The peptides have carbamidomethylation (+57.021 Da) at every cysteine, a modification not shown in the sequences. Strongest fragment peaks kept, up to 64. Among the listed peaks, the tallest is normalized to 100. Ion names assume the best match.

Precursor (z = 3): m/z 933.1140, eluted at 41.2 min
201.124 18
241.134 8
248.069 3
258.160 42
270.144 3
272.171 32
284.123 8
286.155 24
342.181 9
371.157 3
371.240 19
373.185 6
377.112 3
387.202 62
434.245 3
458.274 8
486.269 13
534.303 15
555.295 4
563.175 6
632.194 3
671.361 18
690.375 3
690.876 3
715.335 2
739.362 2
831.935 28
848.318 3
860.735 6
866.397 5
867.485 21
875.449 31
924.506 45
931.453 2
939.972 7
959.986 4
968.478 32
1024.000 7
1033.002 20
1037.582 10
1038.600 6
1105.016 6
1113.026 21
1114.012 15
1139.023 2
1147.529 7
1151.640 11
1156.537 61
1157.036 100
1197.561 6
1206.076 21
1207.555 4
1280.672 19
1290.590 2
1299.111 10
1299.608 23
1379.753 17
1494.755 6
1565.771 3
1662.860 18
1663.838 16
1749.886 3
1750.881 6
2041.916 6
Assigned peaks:
* 272.17 = y2 +PR
* 371.24 = y3 +V
* 534.30 = y4 +Y
* 671.36 = y5 +H
* 867.49 = y7 +PV
* 434.25 = y7^2
* 924.51 = y8 +G
* 1037.58 = y9 +L
* 1151.64 = y10 +N
* 1280.67 = y11 +E
* 1379.75 = y12 +V
* 690.38 = y12^2
* 1494.76 = y13 +D
* 1662.86 = y15 +PA
* 831.94 = y15^2
* 1749.89 = y16 +S
* 875.45 = y16^2
* 939.97 = y17^2 +E
* 968.48 = y18^2 +G
* 1033.00 = y19^2 +E
* 1113.03 = y20^2 +C
* 1156.54 = y21^2 +S
* 1206.08 = y22^2 +V
* 1299.11 = y23^2 +W
* 201.12 = b2 +TV
* 387.20 = b3 +W
* 486.27 = b4 +V
* 931.45 = y17-NH3^2
* 1024.00 = y19-H2O^2
* 1147.53 = y21-H2O^2
* 1197.56 = y22-NH3^2
* 1290.59 = y23-NH3^2
* 555.30 = b5-H2O
* 458.27 = a4
* 248.07 = int SC
* 258.16 = int VW-CO
* 284.12 = int PAD
* 286.16 = int VW
* 371.16 = int GESP
* 373.19 = int WVS
* 377.11 = int SCE
* 690.88 = y12^2 M+1
* 1157.04 = y21^2 M+1
* 1299.61 = y23^2 M+1
* 1750.88 = y16 M+1
Best match: TVWVSCEGESPADVENLGPVHYVPR
Reliability: firm, 99%
PTMs: only the fixed ones; Formula: C123H185N33O40S; Matched intensity: 88%; Bonds covered: 20 of 24; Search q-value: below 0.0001; Organism: Nezara viridula; Neutral mass: 2796.320 Da

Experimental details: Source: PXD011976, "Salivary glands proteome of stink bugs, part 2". Derived from Nezara viridula. Sample conditions: material: salivary glands; sex and stage: mature female; extract: soluble protein extract, trypsin digest. The sample was digested using trypsin. Instrument = Q Exactive Plus.